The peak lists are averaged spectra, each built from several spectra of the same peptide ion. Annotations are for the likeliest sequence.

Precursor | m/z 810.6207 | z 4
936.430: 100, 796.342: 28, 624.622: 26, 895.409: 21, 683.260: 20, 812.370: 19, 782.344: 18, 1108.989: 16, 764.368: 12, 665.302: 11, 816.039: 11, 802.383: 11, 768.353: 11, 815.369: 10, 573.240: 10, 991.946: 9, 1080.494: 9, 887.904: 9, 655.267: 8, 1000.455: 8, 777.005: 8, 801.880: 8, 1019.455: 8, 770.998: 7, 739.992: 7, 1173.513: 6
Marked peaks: 1019.46 y9, 801.88 y14^2+, 887.90 y16^2+, 936.43 y17^2+, 624.62 y17^3+, 1000.46 y18^2+, 1108.99 y20^2+, 782.34 y21^3+, 815.37 y22^3+, 683.26 b5, 796.34 b6, 895.41 b7, 1080.49 b9, 991.95 y18-NH3^2+, 655.27 a5, 768.35 a6, 802.38 y14^2+ isotope
Suggested sequence: MAMYWLVQGC(+57.02)QPGDSLVFHYSGHGSQQR
Reliability: high, 90%
Mods: carbamidomethylation on C10
Molecular formula: C142H207N41O41S3
Stretches of unproven order: M1-W5, G13-D14, S15-H19, Y20-R28

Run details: The sample is from Zea mays. Frag. method: CID.